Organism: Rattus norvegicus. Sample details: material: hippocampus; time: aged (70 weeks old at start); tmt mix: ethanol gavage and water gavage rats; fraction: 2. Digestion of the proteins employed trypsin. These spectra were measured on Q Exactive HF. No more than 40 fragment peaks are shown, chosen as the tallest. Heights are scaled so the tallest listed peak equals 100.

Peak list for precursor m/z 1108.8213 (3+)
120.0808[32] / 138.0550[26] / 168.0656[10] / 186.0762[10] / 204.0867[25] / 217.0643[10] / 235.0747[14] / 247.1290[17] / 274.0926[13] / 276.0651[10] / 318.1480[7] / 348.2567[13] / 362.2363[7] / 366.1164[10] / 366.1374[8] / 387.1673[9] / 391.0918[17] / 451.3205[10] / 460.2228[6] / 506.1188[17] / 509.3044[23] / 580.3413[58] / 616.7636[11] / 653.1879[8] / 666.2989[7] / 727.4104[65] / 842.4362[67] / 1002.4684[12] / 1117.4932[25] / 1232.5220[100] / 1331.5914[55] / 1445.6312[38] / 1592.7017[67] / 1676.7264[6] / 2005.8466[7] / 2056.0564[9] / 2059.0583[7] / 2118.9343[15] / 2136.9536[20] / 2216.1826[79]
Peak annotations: y2 = 247.1290; b1 = 362.2363; b2 = 509.3044; b3 = 580.3413; b4 = 727.4104; b5 = 842.4362; b6 = 1002.4684; b7 = 1117.4932; b8 = 1232.5220; b9 = 1331.5914; b10 = 1445.6312; b11 = 1592.7017; b16 = 2136.9536; b12-NH3 = 1676.7264; b15-H2O = 2005.8466; b16-H2O = 2118.9343; M(ox)S-H2O internal = 217.0643; M(ox)S internal = 235.0747; DC(cam) internal = 276.0651; GLM(ox) internal = 318.1480; M(ox)SM internal = 366.1164; DC(cam)D internal = 391.0918; DC(cam)DD internal = 506.1188; immonium F = 120.0808
Best match: (tmtpro)-GFAFDC(cam)DDVNFTTDNLC(cam)FVGLM(ox)SMID
Confidence: 60%
Competing matches: (tmtpro)-GFAFDC(cam)DDVNFTTDNLC(cam)FVGLMSM(ox)ID (confidence 40%)
From protein: Sodium/potassium-transporting ATPase subunit alpha-3 (Atp1a3, P06687)
Protein positions: 558-583
Precursor neutral mass: 3323.442 Da